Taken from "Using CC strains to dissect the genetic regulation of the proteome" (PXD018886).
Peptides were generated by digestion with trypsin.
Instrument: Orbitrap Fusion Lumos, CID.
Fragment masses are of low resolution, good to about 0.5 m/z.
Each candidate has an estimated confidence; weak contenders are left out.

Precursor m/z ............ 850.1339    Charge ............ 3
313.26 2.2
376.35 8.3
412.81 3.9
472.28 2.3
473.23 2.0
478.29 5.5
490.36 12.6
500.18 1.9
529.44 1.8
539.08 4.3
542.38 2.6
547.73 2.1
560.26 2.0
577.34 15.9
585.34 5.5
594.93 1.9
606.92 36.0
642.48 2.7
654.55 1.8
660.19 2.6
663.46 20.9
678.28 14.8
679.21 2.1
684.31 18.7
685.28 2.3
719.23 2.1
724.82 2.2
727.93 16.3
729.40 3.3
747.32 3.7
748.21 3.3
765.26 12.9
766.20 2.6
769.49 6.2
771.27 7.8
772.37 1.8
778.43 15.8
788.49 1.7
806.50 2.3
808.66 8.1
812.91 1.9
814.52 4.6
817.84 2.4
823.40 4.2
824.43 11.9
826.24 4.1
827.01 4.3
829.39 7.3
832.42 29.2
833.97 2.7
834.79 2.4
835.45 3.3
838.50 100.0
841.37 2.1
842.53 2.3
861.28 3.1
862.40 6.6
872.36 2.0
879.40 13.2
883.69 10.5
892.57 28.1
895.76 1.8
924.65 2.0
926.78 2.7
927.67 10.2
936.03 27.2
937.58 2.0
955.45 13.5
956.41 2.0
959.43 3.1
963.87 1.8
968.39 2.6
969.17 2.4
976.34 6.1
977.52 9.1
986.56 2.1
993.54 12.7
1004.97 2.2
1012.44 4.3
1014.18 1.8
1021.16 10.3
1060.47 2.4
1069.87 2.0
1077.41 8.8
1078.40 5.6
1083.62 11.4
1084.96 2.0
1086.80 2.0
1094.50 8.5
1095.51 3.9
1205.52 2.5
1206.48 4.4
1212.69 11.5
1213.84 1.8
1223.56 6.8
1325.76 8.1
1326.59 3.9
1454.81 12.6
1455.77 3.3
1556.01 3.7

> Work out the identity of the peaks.
y(1) +K[+229.1629] (376.35), y(2) +N (490.36), y(3) +S (577.34), y(4) +T (678.28), y(5) +S (765.26), y(6) +N (879.40), y(7) +N (993.54), y(8) +T (1094.50), y(9) +E (1223.56), b(3) +[+229.1629]-ELL (585.34), b(4) +V (684.31), b(6) +SA (842.53), b(7) +L (955.45), b(8) +Q (1083.62), b(9) +E (1212.69), b(9) 2+ (606.92), b(10) +L (1325.76), b(10) 2+ (663.46), b(11) +E (1454.81), b(11) 2+ (727.93), b(12) +T (1556.01), b(12) 2+ (778.43), b(13) 2+ +N (835.45), b(14) 2+ +N (892.57), b(15) 2+ +S (936.03), b(16) 2+ +T (986.56), y(3)-NH3 (560.26), y(5)-H2O (747.32), y(6)-NH3 (862.40), y(8)-NH3 (1077.41), b(6)-H2O (824.43), b(14)-H2O 2+ (883.69), b(16)-H2O 2+ (977.52), b(17)-H2O 2+ (1021.16), y(4) 13C (679.21), b(4) 13C (685.28), y(5) 13C (766.20), b(7) 13C (956.41), y(8)-NH3 13C (1078.40), b(9) 13C (1213.84), b(10) 13C (1326.59), b(11) 13C (1455.77)

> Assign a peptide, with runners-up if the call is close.
1. [+229.1629]-ELLVSALQELETNNSTSNK[+229.1629] (confidence 99%)

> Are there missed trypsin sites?
There are none.

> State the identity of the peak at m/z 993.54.
At m/z 993.54 the ion is y(7), which denotes the last 7 residues (NNSTSNK), charge 1+.